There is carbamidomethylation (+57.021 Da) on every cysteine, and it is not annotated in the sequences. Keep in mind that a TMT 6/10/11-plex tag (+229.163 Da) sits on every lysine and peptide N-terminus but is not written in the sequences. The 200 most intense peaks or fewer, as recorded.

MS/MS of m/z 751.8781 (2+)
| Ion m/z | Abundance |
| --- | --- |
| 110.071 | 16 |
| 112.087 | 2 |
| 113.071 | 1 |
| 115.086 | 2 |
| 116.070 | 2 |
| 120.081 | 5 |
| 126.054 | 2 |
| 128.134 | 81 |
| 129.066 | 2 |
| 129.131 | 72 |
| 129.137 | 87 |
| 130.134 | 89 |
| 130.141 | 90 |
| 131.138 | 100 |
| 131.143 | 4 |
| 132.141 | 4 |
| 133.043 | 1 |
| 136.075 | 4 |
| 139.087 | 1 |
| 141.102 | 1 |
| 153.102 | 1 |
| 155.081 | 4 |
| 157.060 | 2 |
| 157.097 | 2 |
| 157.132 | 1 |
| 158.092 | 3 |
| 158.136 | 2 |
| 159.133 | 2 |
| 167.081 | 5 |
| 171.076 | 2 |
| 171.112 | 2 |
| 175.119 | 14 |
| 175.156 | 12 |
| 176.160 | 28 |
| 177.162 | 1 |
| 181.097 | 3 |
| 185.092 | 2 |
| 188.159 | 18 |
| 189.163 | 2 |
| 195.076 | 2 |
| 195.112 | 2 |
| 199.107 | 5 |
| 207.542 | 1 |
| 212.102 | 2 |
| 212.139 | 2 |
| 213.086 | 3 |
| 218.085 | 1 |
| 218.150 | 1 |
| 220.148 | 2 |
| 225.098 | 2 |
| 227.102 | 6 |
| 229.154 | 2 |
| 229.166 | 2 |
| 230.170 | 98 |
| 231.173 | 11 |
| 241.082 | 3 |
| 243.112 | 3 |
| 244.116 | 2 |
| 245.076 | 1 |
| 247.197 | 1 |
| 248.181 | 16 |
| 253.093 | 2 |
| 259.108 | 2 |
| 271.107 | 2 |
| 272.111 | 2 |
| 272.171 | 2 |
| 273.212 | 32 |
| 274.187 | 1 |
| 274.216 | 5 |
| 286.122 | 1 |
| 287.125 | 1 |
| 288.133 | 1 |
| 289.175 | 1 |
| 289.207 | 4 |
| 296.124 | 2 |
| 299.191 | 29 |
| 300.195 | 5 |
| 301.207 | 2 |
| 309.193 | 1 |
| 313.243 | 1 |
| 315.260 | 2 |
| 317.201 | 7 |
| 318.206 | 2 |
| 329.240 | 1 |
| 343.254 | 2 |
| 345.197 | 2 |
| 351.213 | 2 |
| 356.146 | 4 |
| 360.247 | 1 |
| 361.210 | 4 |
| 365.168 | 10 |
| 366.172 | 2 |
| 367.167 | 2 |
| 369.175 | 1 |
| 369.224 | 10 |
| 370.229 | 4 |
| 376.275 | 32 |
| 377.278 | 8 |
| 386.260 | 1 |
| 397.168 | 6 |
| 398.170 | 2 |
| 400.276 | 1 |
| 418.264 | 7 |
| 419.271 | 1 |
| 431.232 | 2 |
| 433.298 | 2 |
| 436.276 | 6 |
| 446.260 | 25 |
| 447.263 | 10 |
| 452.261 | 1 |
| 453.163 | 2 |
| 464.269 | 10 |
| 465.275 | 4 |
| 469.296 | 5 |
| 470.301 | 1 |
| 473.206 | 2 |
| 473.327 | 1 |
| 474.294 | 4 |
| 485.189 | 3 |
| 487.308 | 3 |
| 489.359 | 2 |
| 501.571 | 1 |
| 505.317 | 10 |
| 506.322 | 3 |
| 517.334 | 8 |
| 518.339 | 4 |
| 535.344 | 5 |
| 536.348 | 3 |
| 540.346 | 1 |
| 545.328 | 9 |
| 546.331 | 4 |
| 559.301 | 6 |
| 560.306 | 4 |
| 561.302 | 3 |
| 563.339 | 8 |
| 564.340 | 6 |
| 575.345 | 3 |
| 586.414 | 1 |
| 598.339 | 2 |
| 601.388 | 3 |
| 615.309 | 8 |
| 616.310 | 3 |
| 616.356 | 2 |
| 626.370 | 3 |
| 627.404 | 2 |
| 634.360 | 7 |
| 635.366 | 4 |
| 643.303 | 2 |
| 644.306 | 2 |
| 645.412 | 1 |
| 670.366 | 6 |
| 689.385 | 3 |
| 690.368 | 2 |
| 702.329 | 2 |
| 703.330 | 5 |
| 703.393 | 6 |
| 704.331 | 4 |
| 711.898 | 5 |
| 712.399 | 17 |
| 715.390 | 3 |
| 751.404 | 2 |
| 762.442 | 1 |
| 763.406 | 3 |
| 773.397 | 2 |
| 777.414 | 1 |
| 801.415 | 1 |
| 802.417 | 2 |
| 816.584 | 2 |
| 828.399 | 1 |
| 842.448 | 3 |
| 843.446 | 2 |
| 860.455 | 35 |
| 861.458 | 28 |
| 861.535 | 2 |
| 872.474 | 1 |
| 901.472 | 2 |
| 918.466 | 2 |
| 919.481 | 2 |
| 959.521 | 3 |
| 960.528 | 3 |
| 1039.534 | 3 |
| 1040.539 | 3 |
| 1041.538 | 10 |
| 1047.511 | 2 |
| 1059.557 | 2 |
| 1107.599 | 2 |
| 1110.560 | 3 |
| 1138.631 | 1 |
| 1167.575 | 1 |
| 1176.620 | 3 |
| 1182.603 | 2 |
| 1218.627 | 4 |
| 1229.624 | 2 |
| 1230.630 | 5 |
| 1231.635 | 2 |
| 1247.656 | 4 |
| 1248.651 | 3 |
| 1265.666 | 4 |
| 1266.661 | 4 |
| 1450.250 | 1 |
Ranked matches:
#1 S(ph)FVPEEEK - secure
PTMs: phosphorylation on S1
Calculated monoisotopic mass: 1501.7471 Da
Intensity explained: 58%
Bonds covered: 7 of 7
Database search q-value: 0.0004
From protein: PHD finger protein 14 (PHF14, O94880)
Protein's organism: Homo sapiens
Stretches of unproven order: none
Annotated peaks: 376.275 -> y1 | 505.317 -> y2 | 634.360 -> y3 | 763.406 -> y4 | 860.455 -> y5 | 959.521 -> y6 | 397.168 -> b1 | 643.303 -> b3 | 487.308 -> y2-H2O | 842.448 -> y5-H2O | 446.260 -> b2-H3PO4 | 545.328 -> b3-H3PO4 | 369.175 -> a1 | 615.309 -> a3 | 356.146 -> int PEE | 485.189 -> int PEEE | 120.081 -> imm. F | 230.170 -> whole tag | 128.134 -> reporter | 129.131 -> reporter | 129.137 -> reporter | 130.134 -> reporter | 130.141 -> reporter | 131.138 -> reporter | 131.143 -> reporter | 132.141 -> reporter M+1 | 231.173 -> whole tag M+1 | 377.278 -> y1 M+1 | 398.170 -> b1 M+1 | 447.263 -> b2-H3PO4 M+1 | 506.322 -> y2 M+1 | 546.331 -> b3-H3PO4 M+1 | 616.310 -> a3 M+1 | 635.366 -> y3 M+1 | 843.446 -> y5-H2O M+1 | 861.458 -> y5 M+1

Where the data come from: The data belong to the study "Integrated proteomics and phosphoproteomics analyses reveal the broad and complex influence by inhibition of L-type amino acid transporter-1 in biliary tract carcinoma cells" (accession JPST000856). Sample organism: Homo sapiens. Recorded for this sample: strain: KKU-213; material: biliary tract cancer cells; extract: IMAC phosphopeptide enrichment. The peptides result from digestion with trypsin. Instrument: Q Exactive.